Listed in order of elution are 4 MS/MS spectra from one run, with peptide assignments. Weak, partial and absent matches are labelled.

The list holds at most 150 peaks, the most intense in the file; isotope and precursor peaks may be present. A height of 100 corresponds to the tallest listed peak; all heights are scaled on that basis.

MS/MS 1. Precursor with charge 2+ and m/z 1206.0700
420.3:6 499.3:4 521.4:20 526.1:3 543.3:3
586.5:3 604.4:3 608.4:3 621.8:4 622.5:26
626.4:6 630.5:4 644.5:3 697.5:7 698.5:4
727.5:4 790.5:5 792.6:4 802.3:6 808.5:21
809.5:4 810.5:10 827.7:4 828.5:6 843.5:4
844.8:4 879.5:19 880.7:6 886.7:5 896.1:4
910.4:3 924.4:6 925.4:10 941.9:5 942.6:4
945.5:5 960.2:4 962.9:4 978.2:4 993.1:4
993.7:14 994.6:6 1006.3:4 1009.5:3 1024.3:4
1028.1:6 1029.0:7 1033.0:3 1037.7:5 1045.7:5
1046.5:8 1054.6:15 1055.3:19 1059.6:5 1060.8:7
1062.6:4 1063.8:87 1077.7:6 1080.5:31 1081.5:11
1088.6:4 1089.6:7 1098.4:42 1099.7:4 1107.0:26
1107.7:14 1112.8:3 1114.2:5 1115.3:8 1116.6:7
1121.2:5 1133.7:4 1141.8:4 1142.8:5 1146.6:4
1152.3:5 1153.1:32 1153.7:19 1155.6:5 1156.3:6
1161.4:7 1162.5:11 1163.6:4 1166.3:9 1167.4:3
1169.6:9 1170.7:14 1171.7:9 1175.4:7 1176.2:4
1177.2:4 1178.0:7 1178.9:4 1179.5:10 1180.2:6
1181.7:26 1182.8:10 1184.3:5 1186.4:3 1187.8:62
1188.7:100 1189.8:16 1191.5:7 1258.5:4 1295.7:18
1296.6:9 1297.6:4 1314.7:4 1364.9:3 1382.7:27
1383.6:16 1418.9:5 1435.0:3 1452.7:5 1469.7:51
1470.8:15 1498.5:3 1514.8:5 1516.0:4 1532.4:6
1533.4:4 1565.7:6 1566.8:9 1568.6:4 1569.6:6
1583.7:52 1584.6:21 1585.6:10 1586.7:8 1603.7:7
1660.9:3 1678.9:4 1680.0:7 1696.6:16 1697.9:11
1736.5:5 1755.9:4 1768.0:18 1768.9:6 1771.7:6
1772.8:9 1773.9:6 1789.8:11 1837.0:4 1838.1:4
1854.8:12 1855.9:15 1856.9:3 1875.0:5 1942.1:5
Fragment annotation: 1063.8 -> y21++; 1583.7 -> y15; 1469.7 -> y14; 1098.4 -> y22-H2O++ or b12-H2O; 1080.5 -> y10; 1382.7 -> y13; 1181.7 -> y11; 1107.0 -> y22++; 622.5 -> y6; 1584.6 -> y15 13C; 808.5 -> y7; 521.4 -> y5; 879.5 -> y8; 1768.0 -> y17; 1295.7 -> y12; 1383.6 -> y13 13C; 1855.9 -> y18 13C; 1470.8 -> y14 13C; 1054.6 -> y21-H2O++; 993.7 -> y9; 1854.8 -> y18; 1789.8 -> b18; 1081.5 -> y10 13C; 1182.8 -> y11 13C; 925.4 -> b10-NH3; 810.5 -> b9-H2O; 1566.8 -> y15-NH3; 1772.8 -> b18-NH3; 1296.6 -> y12 13C; 1116.6 -> b12; 1603.7 -> b17; 924.4 -> b10-H2O; 828.5 -> b9; 420.3 -> y4; 880.7 -> y8 13C; 1565.7 -> y15-H2O; 1773.9 -> b18-NH3 13C; 626.4 -> b7-H2O; 994.6 -> y9 13C; 1768.9 -> y17 13C; 1452.7 -> y14-NH3; 790.5 -> y7-H2O; 1514.8 -> b16-H2O; 809.5 -> y7 13C; 1678.9 -> y16-H2O; 1062.6 -> y10-H2O; 942.6 -> b10; 1838.1 -> y18-H2O 13C; 1837.0 -> y18-H2O; 604.4 -> y6-H2O
ID: TPSPSSSALNSSNTSNAWTTVSSK
Assignment confidence: 0.99
Modified residues: none; Share of listed intensity explained: 50%; Protein match: SMY2 homolog 2 (SYH1, Q02875); Species: Saccharomyces cerevisiae

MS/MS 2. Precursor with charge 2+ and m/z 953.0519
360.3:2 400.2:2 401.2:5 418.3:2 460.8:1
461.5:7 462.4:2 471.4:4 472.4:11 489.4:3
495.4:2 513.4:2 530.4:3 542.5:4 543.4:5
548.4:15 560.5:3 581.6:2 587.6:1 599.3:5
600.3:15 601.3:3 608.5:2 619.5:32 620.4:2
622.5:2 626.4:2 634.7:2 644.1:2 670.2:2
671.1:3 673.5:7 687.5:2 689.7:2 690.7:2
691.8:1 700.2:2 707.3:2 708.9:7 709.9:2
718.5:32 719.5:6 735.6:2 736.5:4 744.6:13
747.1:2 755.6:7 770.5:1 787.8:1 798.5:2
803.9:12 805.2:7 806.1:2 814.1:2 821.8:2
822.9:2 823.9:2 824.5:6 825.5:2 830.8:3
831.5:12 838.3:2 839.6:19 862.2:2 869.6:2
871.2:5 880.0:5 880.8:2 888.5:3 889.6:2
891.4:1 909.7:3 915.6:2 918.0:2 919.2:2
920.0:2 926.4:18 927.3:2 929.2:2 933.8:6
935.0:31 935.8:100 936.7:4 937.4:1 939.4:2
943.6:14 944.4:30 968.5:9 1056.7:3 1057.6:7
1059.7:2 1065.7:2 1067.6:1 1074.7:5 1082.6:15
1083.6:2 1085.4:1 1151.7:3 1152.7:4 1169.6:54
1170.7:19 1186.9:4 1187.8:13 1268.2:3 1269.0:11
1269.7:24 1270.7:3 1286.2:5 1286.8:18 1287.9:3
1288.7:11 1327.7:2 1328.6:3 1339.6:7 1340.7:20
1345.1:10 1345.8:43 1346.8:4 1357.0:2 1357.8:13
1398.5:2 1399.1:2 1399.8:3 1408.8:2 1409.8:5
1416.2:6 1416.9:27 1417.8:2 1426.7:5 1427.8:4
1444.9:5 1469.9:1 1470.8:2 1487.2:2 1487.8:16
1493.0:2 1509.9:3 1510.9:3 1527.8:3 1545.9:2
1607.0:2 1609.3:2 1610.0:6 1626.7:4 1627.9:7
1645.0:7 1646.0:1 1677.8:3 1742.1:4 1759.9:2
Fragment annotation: 1345.8 -> b12; 944.4 -> prec-H2O++; 968.5 -> y8-H2O; 673.5 -> y5; 543.4 -> y4-NH3; 1444.9 -> y12; 1346.8 -> b12 13C; 560.5 -> y4; 1327.7 -> b12-H2O
ID: M(+15.99)VLTTM(+15.99)IPTVLLTKRR
Assignment confidence: 0.55

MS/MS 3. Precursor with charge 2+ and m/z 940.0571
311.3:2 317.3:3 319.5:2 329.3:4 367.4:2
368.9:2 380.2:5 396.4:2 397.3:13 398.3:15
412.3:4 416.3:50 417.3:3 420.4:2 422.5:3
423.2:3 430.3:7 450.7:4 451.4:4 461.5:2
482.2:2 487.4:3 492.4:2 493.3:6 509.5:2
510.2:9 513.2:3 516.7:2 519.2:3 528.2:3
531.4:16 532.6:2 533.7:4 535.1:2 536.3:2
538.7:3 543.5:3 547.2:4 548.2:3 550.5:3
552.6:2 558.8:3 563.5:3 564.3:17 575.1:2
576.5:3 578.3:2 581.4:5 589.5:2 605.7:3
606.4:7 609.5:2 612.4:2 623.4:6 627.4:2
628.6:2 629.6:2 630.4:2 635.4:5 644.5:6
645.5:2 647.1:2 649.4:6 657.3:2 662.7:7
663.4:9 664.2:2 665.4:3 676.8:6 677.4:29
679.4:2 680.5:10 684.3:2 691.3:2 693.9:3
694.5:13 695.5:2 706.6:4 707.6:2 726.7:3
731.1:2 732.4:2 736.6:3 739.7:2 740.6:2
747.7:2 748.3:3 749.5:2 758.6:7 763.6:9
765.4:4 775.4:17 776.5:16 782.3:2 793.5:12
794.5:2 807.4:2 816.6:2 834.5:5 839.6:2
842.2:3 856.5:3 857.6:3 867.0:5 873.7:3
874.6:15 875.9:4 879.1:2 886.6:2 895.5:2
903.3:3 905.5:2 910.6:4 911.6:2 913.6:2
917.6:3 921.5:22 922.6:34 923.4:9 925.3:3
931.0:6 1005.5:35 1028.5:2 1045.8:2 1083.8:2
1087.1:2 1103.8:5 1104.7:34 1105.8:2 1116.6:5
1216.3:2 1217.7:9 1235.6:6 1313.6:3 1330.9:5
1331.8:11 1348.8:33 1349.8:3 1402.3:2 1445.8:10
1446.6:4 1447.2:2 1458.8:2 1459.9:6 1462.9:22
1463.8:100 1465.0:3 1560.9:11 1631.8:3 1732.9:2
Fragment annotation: nothing assigned
ID: no confident match

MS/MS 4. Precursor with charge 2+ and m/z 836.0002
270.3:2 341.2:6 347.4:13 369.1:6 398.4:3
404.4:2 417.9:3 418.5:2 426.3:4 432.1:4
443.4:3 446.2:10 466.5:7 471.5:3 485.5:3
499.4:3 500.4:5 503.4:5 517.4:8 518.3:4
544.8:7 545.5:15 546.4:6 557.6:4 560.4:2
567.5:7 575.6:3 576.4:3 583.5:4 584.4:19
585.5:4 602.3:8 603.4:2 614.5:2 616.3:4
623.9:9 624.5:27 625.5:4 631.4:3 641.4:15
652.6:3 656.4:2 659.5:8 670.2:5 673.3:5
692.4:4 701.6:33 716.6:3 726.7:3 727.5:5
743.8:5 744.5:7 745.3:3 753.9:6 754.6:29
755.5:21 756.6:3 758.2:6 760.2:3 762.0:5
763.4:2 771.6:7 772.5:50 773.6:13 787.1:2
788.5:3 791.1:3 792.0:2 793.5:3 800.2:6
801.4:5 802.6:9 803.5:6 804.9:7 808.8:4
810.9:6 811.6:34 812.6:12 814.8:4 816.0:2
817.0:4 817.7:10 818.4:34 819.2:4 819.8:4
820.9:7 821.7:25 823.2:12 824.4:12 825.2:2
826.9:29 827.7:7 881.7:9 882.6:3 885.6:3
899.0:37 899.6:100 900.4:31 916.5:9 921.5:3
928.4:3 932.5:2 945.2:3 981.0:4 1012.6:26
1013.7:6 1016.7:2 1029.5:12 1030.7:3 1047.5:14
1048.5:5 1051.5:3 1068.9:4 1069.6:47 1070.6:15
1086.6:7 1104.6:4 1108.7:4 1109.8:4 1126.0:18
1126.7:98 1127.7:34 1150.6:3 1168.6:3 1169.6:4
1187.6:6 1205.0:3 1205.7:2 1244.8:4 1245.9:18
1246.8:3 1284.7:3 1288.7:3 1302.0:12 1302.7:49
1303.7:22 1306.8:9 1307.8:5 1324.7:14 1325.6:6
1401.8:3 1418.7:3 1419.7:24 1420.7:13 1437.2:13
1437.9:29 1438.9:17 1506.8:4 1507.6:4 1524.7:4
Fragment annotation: nothing assigned
ID: unidentified

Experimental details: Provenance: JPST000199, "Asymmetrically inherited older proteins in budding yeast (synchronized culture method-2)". The specimen is from Saccharomyces cerevisiae. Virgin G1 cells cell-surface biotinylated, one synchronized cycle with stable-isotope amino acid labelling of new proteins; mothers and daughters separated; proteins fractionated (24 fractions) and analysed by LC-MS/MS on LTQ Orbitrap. Recorded for this sample: run type: fraction series; material: daughter cells; time: one synchronized cell cycle from virgin G1 cells; fraction: 22. Protein digestion was performed with trypsin. The experiment used LTQ Orbitrap as its mass spectrometer. MS2 resolution: low (0.5 m/z tolerance).